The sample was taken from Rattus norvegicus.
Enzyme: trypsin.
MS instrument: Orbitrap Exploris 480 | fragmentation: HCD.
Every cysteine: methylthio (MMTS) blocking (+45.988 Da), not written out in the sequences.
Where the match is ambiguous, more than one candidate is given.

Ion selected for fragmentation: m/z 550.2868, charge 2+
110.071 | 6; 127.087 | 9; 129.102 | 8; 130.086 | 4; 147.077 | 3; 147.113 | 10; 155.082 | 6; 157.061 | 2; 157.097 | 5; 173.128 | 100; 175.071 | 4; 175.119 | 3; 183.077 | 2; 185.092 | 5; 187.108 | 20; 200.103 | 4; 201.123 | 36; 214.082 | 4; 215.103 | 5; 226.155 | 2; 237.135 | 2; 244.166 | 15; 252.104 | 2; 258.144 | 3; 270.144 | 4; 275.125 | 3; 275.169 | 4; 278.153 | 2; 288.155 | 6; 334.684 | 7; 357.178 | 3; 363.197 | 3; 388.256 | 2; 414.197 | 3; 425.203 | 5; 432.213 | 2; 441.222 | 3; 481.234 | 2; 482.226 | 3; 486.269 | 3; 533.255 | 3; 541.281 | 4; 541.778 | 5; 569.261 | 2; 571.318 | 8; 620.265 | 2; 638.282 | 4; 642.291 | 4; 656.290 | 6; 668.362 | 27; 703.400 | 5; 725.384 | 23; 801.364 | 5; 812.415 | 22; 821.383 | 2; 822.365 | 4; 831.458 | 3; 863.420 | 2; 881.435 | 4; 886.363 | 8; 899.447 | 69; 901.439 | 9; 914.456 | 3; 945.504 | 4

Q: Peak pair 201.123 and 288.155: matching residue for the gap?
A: A difference of 87.032 is observed; it matches serine (S), residue mass 87.032.

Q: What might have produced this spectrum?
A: SLSSGPPTEPK, 99%

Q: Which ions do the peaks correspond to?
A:
| m/z | ion |
|---|---|
| 147.113 | y1 |
| 244.166 | y2 |
| 668.362 | y6 |
| 334.684 | y6^2 |
| 725.384 | y7 |
| 363.197 | y7^2 |
| 812.415 | y8 |
| 899.447 | y9 |
| 201.123 | b2 |
| 288.155 | b3 |
| 432.213 | b5 |
| 129.102 | y1-H2O |
| 130.086 | y1-NH3 |
| 226.155 | y2-H2O |
| 881.435 | y9-H2O |
| 441.222 | y9-H2O^2 |
| 270.144 | b3-H2O |
| 357.178 | b4-H2O |
| 414.197 | b5-H2O |
| 173.128 | a2 |
| 541.281 | parent-H2O^2 |
| 541.778 | parent-NH3^2 |
| 127.087 | internal GP-CO |
| 147.077 | internal SS-CO |
| 155.082 | internal GP |
| 157.061 | internal SS-H2O |
| 175.071 | internal SS |
| 425.203 | internal PPTE |

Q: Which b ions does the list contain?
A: b2, b3 and b5.

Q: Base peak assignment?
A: The peak at m/z 173.128 belongs to a2, i.e. the first 2 residues (SL), charge 1+, minus CO.

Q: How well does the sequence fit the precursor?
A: Error in ppm: +3.0 (calculated m/z 550.2851).

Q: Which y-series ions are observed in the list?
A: y1, y2, y6, y7, y8 and y9.